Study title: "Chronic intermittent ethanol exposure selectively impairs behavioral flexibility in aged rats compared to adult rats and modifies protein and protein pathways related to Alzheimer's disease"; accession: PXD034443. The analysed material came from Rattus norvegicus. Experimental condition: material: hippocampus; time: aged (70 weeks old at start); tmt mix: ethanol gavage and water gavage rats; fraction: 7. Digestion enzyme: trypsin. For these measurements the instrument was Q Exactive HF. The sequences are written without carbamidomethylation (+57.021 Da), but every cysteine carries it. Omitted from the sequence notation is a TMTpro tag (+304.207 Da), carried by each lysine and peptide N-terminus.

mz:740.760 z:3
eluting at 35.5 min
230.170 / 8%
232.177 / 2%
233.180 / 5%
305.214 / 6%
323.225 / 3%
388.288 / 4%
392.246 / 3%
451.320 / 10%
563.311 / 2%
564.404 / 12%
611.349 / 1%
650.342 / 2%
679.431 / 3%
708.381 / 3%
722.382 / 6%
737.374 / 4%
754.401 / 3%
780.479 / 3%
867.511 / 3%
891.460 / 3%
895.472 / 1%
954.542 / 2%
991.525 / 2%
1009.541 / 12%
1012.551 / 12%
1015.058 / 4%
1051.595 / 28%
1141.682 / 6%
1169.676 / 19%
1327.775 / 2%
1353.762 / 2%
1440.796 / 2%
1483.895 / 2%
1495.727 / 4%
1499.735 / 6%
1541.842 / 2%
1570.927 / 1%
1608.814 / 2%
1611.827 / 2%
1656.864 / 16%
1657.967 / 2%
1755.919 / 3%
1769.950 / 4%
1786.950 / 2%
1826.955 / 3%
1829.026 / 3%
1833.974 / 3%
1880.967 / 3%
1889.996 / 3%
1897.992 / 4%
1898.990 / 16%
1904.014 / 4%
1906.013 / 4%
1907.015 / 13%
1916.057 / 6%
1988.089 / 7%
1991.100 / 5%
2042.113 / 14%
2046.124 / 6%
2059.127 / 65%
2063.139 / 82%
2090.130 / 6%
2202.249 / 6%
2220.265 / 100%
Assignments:
y1 451.320
y2 564.404
y3 679.431
y4 780.479
y5 867.511
y6 954.542
y7 1051.595
y8 1483.895
y9 1570.927
y10 1657.967
y12 1829.026
b1 392.246
b3 563.311
b4 650.342
b5 737.374
b6 1169.676
b8 1353.762
b9 1440.796
b10 1541.842
b11 1656.864
b12 1769.950
a6 1141.682
parent 2220.265
tag ion 305.214
ID: SGNSSKPSSTDLK
ID confidence: 0.99
PTMs: only the fixed ones
Calculated monoisotopic mass: 2219.2579 Da
Matched intensity: 41%
Cleavages seen: 11 of 12
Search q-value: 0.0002
Protein: Ras-related protein Rab-13 (Rab13, P35286)
Protein positions: 178-190
Observed mass: 2219.258 Da
Order not fixed by the main ion series: G2-N3